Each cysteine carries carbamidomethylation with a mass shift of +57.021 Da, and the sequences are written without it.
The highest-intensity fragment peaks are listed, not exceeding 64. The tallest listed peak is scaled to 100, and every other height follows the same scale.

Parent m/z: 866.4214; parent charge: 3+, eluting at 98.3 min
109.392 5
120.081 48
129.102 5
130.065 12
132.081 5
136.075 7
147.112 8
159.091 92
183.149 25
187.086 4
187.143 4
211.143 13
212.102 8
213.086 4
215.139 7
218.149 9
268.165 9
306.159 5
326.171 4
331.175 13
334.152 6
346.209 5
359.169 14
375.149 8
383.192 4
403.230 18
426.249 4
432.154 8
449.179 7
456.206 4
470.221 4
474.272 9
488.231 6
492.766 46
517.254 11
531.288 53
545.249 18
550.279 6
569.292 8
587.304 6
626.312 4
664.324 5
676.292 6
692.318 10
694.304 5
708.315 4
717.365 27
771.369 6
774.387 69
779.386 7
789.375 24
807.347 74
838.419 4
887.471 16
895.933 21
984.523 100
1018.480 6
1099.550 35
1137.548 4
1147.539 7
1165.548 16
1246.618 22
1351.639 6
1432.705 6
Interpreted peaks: [(120.081, "F immonium"), (129.102, "y1-H2O"), (136.075, "Y immonium"), (147.112, "y1"), (159.091, "W immonium"), (183.149, "int. PL-CO"), (187.143, "a2"), (211.143, "int. PL"), (212.102, "int. PGG"), (213.086, "int. DP"), (215.139, "b2"), (218.149, "y2"), (268.165, "int. PLG"), (306.159, "int. FW-CO"), (326.171, "int. DPL"), (334.152, "int. FW"), (346.209, "y4"), (359.169, "int. PGGF"), (375.149, "int. TGTD"), (383.192, "int. DPLG"), (403.230, "y5"), (449.179, "int. WFD"), (470.221, "b5-H2O"), (488.231, "b5"), (492.766, "y11++"), (531.288, "y7"), (545.249, "int. PGGFW"), (550.279, "y12++"), (569.292, "b6-H2O"), (587.304, "b6"), (626.312, "b7-H2O"), (692.318, "int. PGGFWF"), (717.365, "y8"), (774.387, "y9"), (789.375, "b8-H2O"), (887.471, "y10"), (895.933, "y18++"), (984.523, "y11"), (1018.480, "b11"), (1099.550, "y12"), (1137.548, "a12"), (1147.539, "b12-H2O"), (1165.548, "b12"), (1246.618, "y13"), (1351.639, "b13"), (1432.705, "y14")]
Match: LTGTDVGYPGGFWFDPLGWGAGGAAK
Posterior probability: 0.99
Theoretical neutral mass: 2596.2387 Da
Precursor mass error: +1.4 ppm
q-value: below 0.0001
Order not shown by the fragments: L1-T2, G3-D5, G7-Y8, P9-G11, G20-A21, G23-A24

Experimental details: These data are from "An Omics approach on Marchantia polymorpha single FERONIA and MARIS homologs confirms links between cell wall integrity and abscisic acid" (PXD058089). Sample origin: Marchantia polymorpha. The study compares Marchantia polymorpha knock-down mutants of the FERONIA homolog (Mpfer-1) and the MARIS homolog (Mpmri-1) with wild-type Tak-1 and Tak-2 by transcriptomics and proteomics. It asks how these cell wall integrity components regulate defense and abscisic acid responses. Proteolysis: trypsin. Precursors were fragmented using HCD; instrument: Q Exactive Plus.